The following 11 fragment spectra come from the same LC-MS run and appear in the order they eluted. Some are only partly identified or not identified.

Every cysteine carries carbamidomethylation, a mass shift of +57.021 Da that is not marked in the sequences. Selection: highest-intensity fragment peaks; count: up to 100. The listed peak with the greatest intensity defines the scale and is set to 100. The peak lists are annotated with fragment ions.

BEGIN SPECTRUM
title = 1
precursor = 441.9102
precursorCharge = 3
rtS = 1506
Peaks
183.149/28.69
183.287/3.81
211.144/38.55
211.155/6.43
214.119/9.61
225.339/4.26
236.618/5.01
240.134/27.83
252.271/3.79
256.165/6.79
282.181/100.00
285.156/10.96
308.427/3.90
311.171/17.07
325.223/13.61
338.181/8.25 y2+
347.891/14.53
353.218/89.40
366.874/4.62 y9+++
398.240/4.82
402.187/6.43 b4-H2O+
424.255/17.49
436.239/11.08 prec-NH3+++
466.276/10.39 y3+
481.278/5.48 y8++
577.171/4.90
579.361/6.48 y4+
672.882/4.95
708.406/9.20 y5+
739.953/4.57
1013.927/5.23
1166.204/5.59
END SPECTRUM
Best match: QPHGPVELKYR
P(correct): 90%

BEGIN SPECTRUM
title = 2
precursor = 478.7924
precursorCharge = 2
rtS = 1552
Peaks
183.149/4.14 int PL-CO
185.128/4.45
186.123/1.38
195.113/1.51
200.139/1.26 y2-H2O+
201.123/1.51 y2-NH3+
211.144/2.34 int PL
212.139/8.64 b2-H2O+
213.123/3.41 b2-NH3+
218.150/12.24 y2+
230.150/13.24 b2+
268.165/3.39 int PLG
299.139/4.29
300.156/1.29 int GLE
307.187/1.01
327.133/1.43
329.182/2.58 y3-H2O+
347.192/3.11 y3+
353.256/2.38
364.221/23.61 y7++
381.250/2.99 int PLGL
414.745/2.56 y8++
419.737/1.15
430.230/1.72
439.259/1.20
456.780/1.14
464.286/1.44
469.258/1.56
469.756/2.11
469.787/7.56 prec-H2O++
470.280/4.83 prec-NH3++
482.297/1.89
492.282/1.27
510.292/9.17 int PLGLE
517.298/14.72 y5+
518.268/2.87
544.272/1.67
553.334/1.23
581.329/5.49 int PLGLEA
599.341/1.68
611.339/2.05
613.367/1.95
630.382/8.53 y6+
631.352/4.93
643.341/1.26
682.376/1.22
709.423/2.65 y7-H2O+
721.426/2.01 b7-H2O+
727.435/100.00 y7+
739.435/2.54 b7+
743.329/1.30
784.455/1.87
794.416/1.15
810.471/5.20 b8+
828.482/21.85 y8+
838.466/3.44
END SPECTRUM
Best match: KTPLGLEAK
P(correct): 99%

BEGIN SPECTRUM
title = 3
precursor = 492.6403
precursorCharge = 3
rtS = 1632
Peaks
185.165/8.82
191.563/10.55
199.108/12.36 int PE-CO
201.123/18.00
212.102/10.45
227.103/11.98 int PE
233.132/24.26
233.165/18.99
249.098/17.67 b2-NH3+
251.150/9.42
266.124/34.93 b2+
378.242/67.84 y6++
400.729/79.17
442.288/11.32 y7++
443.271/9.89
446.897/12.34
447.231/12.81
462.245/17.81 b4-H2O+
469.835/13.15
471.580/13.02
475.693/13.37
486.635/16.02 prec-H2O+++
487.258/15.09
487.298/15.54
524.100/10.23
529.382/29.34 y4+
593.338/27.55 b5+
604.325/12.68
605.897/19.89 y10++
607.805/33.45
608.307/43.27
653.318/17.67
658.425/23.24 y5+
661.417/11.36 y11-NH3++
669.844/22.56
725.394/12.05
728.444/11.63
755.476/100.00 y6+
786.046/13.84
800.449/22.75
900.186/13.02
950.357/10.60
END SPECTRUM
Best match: HQTLLKPELIKR
P(correct): 90%

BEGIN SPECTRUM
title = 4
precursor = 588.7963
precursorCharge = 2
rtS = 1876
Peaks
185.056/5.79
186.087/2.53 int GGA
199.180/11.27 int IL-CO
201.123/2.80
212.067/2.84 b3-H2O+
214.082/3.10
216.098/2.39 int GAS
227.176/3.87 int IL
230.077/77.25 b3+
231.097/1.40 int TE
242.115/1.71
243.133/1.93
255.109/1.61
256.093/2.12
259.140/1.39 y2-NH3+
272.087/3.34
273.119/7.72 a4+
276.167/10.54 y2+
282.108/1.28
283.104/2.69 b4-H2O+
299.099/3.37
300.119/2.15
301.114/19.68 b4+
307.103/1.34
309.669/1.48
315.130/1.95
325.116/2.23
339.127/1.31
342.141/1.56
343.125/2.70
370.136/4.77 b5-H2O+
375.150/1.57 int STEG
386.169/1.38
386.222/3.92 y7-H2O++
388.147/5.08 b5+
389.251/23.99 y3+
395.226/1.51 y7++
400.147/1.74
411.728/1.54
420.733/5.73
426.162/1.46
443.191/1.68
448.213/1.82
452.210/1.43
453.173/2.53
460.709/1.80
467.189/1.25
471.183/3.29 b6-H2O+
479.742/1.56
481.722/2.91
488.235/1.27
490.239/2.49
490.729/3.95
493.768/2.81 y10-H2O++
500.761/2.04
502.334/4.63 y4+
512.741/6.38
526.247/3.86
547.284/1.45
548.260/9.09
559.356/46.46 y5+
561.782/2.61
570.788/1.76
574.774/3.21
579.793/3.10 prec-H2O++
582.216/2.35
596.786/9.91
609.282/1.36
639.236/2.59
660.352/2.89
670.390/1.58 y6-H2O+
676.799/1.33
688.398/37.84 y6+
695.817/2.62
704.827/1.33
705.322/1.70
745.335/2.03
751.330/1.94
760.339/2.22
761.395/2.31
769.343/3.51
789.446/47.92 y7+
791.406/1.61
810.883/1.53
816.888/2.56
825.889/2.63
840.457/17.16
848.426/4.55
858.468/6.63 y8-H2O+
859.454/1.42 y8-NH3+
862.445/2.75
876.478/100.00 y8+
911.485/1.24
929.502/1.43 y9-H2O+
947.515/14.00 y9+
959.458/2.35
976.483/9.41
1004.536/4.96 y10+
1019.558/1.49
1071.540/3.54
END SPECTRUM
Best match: DGGASTEGILTR
P(correct): 99%

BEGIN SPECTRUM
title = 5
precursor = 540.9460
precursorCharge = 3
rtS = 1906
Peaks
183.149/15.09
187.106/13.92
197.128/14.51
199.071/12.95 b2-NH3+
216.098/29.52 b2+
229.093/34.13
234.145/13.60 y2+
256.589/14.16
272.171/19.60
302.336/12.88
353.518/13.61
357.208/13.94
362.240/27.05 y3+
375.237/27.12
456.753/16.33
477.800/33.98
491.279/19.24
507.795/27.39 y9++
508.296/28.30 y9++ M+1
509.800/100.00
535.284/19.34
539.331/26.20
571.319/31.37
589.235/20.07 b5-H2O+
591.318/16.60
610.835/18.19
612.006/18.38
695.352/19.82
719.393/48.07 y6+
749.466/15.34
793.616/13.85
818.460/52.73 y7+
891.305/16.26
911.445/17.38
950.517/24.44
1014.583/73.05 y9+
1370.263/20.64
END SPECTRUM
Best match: NTNNYPVVDELKSK
P(correct): 90%

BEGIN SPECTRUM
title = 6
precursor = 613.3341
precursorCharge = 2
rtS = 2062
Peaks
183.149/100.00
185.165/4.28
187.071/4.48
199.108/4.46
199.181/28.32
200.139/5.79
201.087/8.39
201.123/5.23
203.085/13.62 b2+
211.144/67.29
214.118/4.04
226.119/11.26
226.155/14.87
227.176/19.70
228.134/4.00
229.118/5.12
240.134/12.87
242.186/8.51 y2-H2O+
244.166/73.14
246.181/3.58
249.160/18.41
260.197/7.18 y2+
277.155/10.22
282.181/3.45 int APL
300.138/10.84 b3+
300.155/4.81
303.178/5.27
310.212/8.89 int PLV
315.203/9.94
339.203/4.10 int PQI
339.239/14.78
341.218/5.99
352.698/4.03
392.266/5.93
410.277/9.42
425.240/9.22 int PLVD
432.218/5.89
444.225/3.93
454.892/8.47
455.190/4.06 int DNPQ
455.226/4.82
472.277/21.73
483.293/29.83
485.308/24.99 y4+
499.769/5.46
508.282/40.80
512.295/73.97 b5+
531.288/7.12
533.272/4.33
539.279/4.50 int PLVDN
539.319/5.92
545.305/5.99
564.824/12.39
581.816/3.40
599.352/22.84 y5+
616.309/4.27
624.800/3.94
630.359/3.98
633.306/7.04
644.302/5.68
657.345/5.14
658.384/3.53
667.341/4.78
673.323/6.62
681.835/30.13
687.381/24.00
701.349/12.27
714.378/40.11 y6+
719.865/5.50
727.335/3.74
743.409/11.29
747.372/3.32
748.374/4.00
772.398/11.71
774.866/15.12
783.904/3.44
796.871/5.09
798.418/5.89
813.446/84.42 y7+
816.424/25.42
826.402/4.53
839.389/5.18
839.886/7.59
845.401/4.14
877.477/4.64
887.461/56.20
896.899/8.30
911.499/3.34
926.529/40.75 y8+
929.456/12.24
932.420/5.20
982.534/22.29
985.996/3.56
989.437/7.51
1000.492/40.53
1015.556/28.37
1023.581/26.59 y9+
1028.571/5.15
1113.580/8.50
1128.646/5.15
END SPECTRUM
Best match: MAPLVDNPQIK
P(correct): 99%
Probably mixed in: ILADINDPEVK/2 at m/z 613.84, with 227.176 is b2+; 246.181 is y2+; 472.277 is y4+; 701.349 is y6+; 929.456 is y8+; 1000.492 is y9+; 1113.580 is y10+

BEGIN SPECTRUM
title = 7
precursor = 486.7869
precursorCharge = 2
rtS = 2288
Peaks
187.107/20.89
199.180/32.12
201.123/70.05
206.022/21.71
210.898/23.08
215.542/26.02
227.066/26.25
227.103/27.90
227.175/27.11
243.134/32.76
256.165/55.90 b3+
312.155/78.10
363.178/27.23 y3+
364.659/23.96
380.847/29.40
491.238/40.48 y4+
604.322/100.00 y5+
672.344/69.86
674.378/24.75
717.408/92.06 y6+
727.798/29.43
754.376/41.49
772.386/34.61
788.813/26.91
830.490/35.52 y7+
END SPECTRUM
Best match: AALLLQGMR
P(correct): 99%

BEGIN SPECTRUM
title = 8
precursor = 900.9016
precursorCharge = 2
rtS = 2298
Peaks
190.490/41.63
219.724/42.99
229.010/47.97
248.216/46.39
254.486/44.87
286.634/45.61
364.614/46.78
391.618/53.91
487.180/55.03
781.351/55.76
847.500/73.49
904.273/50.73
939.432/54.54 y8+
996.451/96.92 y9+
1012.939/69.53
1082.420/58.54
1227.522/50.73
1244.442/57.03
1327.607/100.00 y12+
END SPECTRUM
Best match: TGSNNPSFGPTSMFNSR
P(correct): 60%

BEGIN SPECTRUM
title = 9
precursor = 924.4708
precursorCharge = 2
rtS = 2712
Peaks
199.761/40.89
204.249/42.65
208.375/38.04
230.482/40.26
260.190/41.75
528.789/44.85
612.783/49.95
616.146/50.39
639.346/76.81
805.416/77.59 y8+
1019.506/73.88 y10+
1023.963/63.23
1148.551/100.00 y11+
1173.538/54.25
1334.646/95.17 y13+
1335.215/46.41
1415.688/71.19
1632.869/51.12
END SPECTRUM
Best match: TLGELSVEDVVQSATGSR
P(correct): 60%

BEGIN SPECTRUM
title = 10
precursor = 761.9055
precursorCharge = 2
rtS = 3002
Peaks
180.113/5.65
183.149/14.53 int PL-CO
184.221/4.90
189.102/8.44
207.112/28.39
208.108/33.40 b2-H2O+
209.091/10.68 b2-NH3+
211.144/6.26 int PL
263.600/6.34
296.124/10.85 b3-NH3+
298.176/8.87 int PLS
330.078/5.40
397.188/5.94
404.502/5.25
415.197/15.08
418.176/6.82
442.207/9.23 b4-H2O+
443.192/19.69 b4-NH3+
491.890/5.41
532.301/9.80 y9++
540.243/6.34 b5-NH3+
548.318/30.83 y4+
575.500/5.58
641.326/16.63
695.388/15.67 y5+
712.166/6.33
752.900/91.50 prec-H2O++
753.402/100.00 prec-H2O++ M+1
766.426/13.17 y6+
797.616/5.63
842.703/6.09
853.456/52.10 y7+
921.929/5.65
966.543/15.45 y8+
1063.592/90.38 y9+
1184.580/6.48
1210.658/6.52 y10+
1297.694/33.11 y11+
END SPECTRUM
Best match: QPSFPLSAFPYLR
P(correct): 99%

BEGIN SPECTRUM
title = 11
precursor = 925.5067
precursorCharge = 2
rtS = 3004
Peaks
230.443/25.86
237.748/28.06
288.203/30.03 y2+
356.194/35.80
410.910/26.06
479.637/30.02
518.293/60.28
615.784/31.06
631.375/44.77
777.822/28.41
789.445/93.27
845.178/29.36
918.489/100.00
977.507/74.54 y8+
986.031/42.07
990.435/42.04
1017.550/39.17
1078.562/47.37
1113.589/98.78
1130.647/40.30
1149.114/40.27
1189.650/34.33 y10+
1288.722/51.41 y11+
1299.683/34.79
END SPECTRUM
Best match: YIADVVVLPSTFEQLR
P(correct): 90%

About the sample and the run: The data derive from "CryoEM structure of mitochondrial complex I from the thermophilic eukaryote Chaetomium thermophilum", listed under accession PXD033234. The specimen is from Thermochaetoides thermophila. Digestion protease: trypsin. For these measurements the instrument was Orbitrap Fusion Lumos and fragmentation was done by HCD.